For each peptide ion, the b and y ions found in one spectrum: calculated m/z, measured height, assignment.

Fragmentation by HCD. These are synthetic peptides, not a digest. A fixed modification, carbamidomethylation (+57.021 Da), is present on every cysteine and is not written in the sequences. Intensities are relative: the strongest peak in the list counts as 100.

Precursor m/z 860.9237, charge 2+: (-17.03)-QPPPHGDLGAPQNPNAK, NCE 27
953.448:100 [b10]
756.881:85 [y15(2+)]
768.400:73 [y7]
429.246:65 [y4]
1292.602:52 [b13]
1181.591:27 [y12]
540.257:26 [b5]
825.389:24 [b8]
896.458:22 [y9]
712.305:21 [b7]
1178.559:21 [b12]
543.289:19 [y5]
882.410:19 [b9]
1009.543:14 [y10]
209.092:13 [b2]
787.871:11 [b16(2+)]
839.437:9 [y8]
147.113:8 [y1]
218.150:8 [y2]
306.145:7 [b3]
597.278:7 [b6]
1124.569:7 [y11]
1415.703:7 [y14]
659.829:6 [y13(2+)]
708.355:5 [y14(2+)]
332.193:4 [y3]
1318.650:4 [y13]
646.805:3 [b13(2+)]
695.331:3 [b14(2+)]
1050.500:3 [b11]
1503.698:3 [b15]
1512.755:3 [y15]
1574.735:3 [b16]
671.347:2 [y6]

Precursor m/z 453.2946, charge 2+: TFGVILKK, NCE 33
657.466:100 [y6]
275.208:32 [y2]
249.123:28 [b2]
388.292:25 [y3]
501.376:23 [y4]
147.113:19 [y1]
306.145:19 [b3]
402.771:18 [y7(2+)]
804.534:11 [y7]
600.444:8 [y5]
405.213:6 [b4]
329.237:2 [y6(2+)]
518.297:2 [b5]

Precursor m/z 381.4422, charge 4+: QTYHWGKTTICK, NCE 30
307.143:100 [y2]
420.228:36 [y3]
521.275:36 [y4]
622.323:30 [y5]
147.113:22 [y1]
565.792:22 [y9(2+)]
377.531:18 [y9(3+)]
497.263:16 [y8(2+)]
431.885:13 [y10(3+)]
807.439:13 [y7]
404.223:8 [y7(2+)]
773.337:6 [b6]
465.568:4 [y11(3+)]
993.519:4 [y8]
261.141:3 [y4(2+)]
375.713:3 [y6(2+)]
501.743:3 [b8(2+)]
311.665:2 [y5(2+)]
647.324:2 [y10(2+)]
552.267:1 [b9(2+)]
750.418:1 [y6]

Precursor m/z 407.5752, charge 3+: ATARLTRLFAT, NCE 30
515.811:100 [b9(2+)]
575.341:95 [y10(2+)]
524.817:93 [y9(2+)]
120.066:59 [y1]
551.330:54 [b10(2+)]
385.735:32 [b7(2+)]
442.277:23 [b8(2+)]
173.092:18 [b2]
191.103:6 [y2]
489.298:3 [y8(2+)]
400.230:2 [b4]
607.356:2 [y5]
708.404:2 [y6]
821.488:2 [y7]
1030.616:2 [b9]

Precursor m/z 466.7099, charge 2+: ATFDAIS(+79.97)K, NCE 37
173.092:100 [b2]
147.113:60 [y1]
314.111:31 [y2]
435.187:12 [b4]

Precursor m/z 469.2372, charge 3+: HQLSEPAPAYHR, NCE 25
322.169:100 [y5(2+)]
643.331:99 [y5]
595.283:87 [b5]
763.373:27 [b7]
346.672:16 [b6(2+)]
546.278:14 [y4]
475.241:12 [y3]
406.214:9 [y7(2+)]
266.125:6 [b2]
379.209:5 [b3]
714.368:5 [y6]
466.241:4 [b4]
811.421:4 [y7]
175.119:3 [y1]
298.145:3 [b5(2+)]
382.190:3 [b7(2+)]
312.178:2 [y2]
430.717:1 [b8(2+)]

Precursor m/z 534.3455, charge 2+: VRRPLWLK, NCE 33
147.113:100 [y1]
461.293:69 [b7(2+)]
404.751:49 [b6(2+)]
260.197:43 [y2]
656.413:34 [y5]
412.278:29 [b3]
812.514:16 [y6]
446.276:14 [y3]
256.177:10 [b2]
484.811:10 [y7(2+)]
311.711:8 [b5(2+)]
622.415:7 [b5]
808.494:7 [b6]

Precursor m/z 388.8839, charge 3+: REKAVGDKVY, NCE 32
182.081:100 [y1]
414.246:99 [b3]
756.400:93 [b7]
485.283:89 [b4]
442.751:63 [b8(2+)]
243.145:56 [b4(2+)]
581.293:44 [y5]
286.151:36 [b2]
492.285:33 [b9(2+)]
641.373:27 [b6]
378.704:25 [b7(2+)]
584.352:25 [b5]
409.245:16 [y3]
281.150:11 [y2]
884.495:11 [b8]
292.679:9 [b5(2+)]
680.361:9 [y6]